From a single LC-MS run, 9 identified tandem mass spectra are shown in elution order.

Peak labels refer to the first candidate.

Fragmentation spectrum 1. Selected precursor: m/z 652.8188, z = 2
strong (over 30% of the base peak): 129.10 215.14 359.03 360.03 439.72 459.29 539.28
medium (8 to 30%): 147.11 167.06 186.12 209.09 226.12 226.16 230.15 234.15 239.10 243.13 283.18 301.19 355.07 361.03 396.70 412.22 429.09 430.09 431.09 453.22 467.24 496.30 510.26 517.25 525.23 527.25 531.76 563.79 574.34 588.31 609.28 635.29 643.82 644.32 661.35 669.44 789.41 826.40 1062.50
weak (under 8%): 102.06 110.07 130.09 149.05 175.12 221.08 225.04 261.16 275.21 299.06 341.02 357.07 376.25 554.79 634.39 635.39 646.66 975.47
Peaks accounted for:
y1 +K	147.11
y2 +S	234.15
y4 +PK	459.29
y6 +SD	661.35
y7 +Q	789.41
y9 +GE	975.47
y10 +S	1062.50
y10²⁺	531.76
b2 +LE	243.13
y1-H2O	129.10
y1-NH3	130.09
y6-NH3	644.32
b10-H2O²⁺	527.25
a2	215.14
precursor-H2O²⁺	643.82
immonium E	102.06
Assignment: LESGEQSDPKSK - secure

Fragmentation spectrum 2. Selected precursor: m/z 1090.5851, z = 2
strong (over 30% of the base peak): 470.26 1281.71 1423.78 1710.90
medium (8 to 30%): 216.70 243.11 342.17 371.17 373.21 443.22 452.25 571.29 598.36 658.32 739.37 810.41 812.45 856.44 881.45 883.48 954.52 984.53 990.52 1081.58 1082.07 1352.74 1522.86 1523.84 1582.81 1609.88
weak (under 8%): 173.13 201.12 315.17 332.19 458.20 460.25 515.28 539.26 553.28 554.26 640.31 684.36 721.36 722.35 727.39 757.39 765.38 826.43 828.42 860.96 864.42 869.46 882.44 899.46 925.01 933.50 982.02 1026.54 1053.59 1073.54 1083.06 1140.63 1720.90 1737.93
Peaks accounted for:
y3 +PEK	373.21
y4 +P	470.26
y5 +K	598.36
y6 +E	727.39
y7 +E	856.44
y8 +K	984.53
y11 +PTV	1281.71
y12 +A	1352.74
y13 +A	1423.78
y14 +V	1522.86
y15 +S	1609.88
y16 +Q	1737.93
y16²⁺	869.46
y17²⁺ +Q	933.50
y18²⁺ +N	990.52
b2 +TV	201.12
b3 +N	315.17
b4 +Q	443.22
b5 +Q	571.29
b6 +S	658.32
b7 +V	757.39
b8 +A	828.42
b9 +A	899.46
b15	1582.81
b16 +K	1710.90
y4-H2O	452.25
y16-NH3	1720.90
y16-NH3²⁺	860.96
y18-NH3²⁺	982.02
b5-H2O	553.28
b5-NH3	554.26
b6-H2O	640.31
b7-H2O	739.37
b8-H2O	810.41
b9-H2O	881.45
b9-NH3	882.44
a2	173.13
precursor-H2O²⁺	1081.58
precursor-NH3²⁺	1082.07
NQ internal	243.11
NQQ internal	371.17
NQQS internal	458.20
KEEK internal	515.28
PTVKEE internal	684.36
Assignment: TVNQQSVAAPTVKEEKPPEK - secure

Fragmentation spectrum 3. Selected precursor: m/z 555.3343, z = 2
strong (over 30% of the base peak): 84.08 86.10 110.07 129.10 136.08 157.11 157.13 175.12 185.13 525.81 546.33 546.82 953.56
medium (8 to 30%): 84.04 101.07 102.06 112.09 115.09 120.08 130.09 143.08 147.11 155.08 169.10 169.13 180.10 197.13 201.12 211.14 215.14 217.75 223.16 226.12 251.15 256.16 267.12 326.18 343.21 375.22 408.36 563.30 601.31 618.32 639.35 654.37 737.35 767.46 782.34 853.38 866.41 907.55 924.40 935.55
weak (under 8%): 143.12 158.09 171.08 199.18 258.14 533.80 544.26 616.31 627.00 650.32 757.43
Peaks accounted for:
y1 +R	175.12
y3 +PA	343.21
y7	757.43
y9 +PV	953.56
b6	654.37
b7 +I	767.46
b9 +PA	935.55
y1-H2O	157.11
y1-NH3	158.09
y3-NH3	326.18
b7-H2O²⁺	375.22
a9	907.55
precursor-H2O²⁺	546.33
precursor-NH3²⁺	546.82
immonium L/I	86.10
immonium R-NH3	112.09
Assignment: RPVAMVIPAR - secure

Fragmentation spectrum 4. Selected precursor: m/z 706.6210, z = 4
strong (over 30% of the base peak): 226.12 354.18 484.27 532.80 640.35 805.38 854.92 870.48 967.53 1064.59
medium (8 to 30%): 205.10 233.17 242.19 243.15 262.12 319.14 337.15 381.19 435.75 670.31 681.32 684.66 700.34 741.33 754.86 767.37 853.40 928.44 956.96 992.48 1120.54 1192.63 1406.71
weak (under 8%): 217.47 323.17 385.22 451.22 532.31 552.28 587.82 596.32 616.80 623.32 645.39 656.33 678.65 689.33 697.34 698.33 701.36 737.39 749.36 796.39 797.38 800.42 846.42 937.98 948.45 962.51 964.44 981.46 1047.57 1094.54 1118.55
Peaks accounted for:
y8	870.48
y8²⁺	435.75
y9 +P	967.53
y9²⁺	484.27
y10 +P	1064.59
y10²⁺	532.80
b5	640.35
b8 +PPQ	962.51
b10²⁺ +QT	596.32
b12 +SQ	1406.71
y11-H2O²⁺	587.82
b5-NH3	623.32
PQP internal	323.17
PQQ internal	354.18
PPQQT internal	552.28
PQQTSQ internal	670.31
Assignment: [+42.0106]-MLKPQPPQQTSQPQQPPPTQQAVAR - probable

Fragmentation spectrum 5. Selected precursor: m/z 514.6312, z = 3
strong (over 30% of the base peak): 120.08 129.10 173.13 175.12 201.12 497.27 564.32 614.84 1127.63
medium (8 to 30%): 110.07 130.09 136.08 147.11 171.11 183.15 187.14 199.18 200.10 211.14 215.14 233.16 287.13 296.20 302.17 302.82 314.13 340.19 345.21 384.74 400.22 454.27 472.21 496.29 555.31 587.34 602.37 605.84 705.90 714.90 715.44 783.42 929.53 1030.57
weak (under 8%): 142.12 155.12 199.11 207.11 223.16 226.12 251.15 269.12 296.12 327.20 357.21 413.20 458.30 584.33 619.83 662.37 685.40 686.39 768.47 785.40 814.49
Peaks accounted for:
y1 +K	147.11
y3 +PT	345.21
y4 +L	458.30
y5 +E	587.34
y6 +K	715.44
y8 +DV	929.53
y9 +T	1030.57
y10 +P	1127.63
y10²⁺	564.32
y11²⁺ +T	614.84
y13²⁺ +SL	714.90
b2 +LS	201.12
y1-H2O	129.10
y1-NH3	130.09
y3-H2O	327.20
y10-H2O²⁺	555.31
y11-H2O²⁺	605.84
y12-H2O²⁺	662.37
y13-H2O²⁺	705.90
b3-H2O	296.20
a2	173.13
TP-CO internal	171.11
LP-CO internal	183.15
LT-CO internal	187.14
TP internal	199.11
LP internal	211.14
LT internal	215.14
PTD-H2O internal	296.12
SLT internal	302.17
PTD internal	314.13
ELP internal	340.19
VKE internal	357.21
PTDV internal	413.20
Assignment: LSLTPTDVKELPTK - secure

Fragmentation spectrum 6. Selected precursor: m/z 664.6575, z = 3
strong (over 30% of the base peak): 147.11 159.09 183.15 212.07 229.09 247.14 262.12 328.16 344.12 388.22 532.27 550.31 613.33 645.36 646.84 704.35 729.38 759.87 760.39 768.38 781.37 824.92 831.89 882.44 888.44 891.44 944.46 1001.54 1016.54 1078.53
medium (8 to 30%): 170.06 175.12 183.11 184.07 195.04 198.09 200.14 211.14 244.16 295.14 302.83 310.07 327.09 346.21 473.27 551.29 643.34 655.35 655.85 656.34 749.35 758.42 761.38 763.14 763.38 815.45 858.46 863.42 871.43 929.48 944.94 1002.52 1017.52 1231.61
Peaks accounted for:
y1 +R	175.12
y10²⁺	646.84
y11²⁺ +D	704.35
y12²⁺ +Q	768.38
y13²⁺ +L	824.92
y14²⁺ +D	882.44
b2 +NN	229.09
b3 +D	344.12
y12-NH3²⁺	759.87
b2-NH3	212.07
b3-NH3	327.09
Assignment: NNDLQDNYLTELNRNR - probable
Likely interfering peptide: NNVLQFPQPGSK [z=2] - y1 147.11, b3 328.16, y4 388.22, y6 613.33, y9 1001.54

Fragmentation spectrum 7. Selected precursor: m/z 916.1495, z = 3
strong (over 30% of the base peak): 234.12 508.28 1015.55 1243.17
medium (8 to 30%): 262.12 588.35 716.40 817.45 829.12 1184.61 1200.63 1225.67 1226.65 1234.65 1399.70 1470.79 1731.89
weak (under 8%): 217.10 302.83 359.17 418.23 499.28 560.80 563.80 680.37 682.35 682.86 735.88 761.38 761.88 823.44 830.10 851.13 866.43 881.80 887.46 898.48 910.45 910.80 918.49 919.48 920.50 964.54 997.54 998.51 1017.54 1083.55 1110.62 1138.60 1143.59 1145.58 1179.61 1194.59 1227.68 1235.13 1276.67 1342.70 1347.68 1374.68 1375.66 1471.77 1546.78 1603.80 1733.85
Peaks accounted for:
y5	588.35
y6 +Q	716.40
y7 +T	817.45
y8 +T	918.49
y9 +P	1015.55
y9²⁺	508.28
y10 +Q	1143.59
y11 +G	1200.63
y12 +F	1347.68
y14²⁺ +SS	761.38
y23²⁺	1243.17
b2 +NF	262.12
b3 +P	359.17
b8	898.48
b11 +LVD	1225.67
b14 +SSF	1546.78
b15 +G	1603.80
b16 +Q	1731.89
y9-H2O	997.54
y9-NH3	998.51
y9-H2O²⁺	499.28
y10-NH3²⁺	563.80
y23-NH3²⁺	1234.65
a2	234.12
y14²⁺ 13C	761.88
Assignment: NFPVGQRVLVDSSFGQPTTQGEVRK - secure

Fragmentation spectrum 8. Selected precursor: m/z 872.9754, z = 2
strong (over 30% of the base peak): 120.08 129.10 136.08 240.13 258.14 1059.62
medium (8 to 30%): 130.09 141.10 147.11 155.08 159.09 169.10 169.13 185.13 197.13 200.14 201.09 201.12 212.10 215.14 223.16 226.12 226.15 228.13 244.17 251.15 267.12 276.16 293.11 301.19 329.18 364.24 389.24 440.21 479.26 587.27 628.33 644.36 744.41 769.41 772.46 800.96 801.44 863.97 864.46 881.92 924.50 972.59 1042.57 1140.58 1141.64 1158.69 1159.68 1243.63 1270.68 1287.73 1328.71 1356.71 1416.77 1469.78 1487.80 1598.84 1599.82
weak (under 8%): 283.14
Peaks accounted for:
y1 +K	147.11
y2 +E	276.16
y3 +L	389.24
y6 +RNI	772.46
y8 +SI	972.59
y9 +S	1059.62
y10 +V	1158.69
y11 +E	1287.73
y11²⁺	644.36
y12 +E	1416.77
y13 +A	1487.80
y13²⁺	744.41
y14²⁺ +I	800.96
b3 +GSI	258.14
b4 +A	329.18
b6 +EE	587.27
b12	1243.63
b13 +I	1356.71
b14 +L	1469.78
b15 +E	1598.84
y1-H2O	129.10
y1-NH3	130.09
y9-NH3	1042.57
y10-NH3	1141.64
y11-NH3	1270.68
b3-H2O	240.13
b5-H2O	440.21
a4	301.19
a13	1328.71
precursor-H2O²⁺	863.97
precursor-NH3²⁺	864.46
IA internal	185.13
NI-CO internal	200.14
AE internal	201.09
SI internal	201.12
NI internal	228.13
Assignment: GSIAEEVSSIRNILEK - secure

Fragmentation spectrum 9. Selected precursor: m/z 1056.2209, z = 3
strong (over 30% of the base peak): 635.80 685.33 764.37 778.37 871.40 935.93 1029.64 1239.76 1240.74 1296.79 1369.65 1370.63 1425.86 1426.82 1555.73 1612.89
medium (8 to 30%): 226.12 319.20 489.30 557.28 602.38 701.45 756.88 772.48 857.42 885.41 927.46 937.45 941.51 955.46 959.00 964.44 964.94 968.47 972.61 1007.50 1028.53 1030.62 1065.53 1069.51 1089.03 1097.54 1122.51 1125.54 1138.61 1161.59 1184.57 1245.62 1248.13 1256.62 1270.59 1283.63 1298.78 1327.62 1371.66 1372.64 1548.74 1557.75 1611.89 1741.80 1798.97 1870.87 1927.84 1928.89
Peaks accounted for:
y3 +ATK	319.20
y5 +GI	489.30
y6 +I	602.38
y7 +V	701.45
y8 +A	772.48
y10 +TV	972.61
y11 +G	1029.64
y13 +PL	1239.76
y14 +G	1296.79
y16 +WE	1611.89
b9	955.46
b11 +WE	1270.59
b11²⁺	635.80
b12 +V	1369.65
b12²⁺	685.33
b13 +W	1555.73
b13²⁺	778.37
b14 +W	1741.80
b14²⁺	871.40
b15 +E	1870.87
b15²⁺	935.93
b16 +G	1927.84
b16²⁺	964.44
b18²⁺ +PL	1069.51
b9-H2O	937.45
b19-H2O²⁺	1089.03
b16²⁺ 13C	964.94
y16 13C	1612.89
Assignment: IGFSEGRHAWEVWWEGPLGTVAVIGIATK - secure

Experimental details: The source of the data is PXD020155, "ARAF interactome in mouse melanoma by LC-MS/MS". Organism of origin: Mus musculus. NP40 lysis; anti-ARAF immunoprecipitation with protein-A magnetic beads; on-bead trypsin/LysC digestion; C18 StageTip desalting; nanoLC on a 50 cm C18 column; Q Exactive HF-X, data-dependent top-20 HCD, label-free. Experimental condition: strain: NRAS-mutated mouse melanoma cells; material: cultured melanoma cells; medium: HAM F-12 with 10% fetal bovine serum; extract: anti-ARAF immunoprecipitation, on-bead tryptic digest. Cleaved with trypsin. Instrument: Q Exactive HF-X, HCD.